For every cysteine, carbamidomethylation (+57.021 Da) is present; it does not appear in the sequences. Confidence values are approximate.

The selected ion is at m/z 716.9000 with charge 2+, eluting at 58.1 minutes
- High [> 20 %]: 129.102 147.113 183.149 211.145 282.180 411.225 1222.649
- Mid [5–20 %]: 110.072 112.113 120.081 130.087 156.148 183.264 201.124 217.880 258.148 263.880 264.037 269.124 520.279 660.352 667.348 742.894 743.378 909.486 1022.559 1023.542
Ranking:
- [+26.0157]-LAAELNKFMLEK (uncertain)
Matched peaks: 147.113 -> y1; 520.279 -> y4; 667.348 -> y5; 909.486 -> y7; 1022.559 -> y8; 1222.649 -> y10; 211.145 -> b2; 282.180 -> b3; 411.225 -> b4; 129.102 -> y1-H2O; 130.087 -> y1-NH3; 258.148 -> y2-H2O; 112.113 -> a1; 183.149 -> a2; 120.081 -> imm. F

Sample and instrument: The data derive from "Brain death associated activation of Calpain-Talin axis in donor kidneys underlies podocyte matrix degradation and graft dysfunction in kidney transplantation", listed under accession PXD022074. Organism(s): Homo sapiens. Sample conditions: run type: fraction series; material: kidney cortex biopsy, pooled; fraction: gel slice 10. Peptides were generated by digestion with trypsin. The spectra were recorded on Q Exactive HF.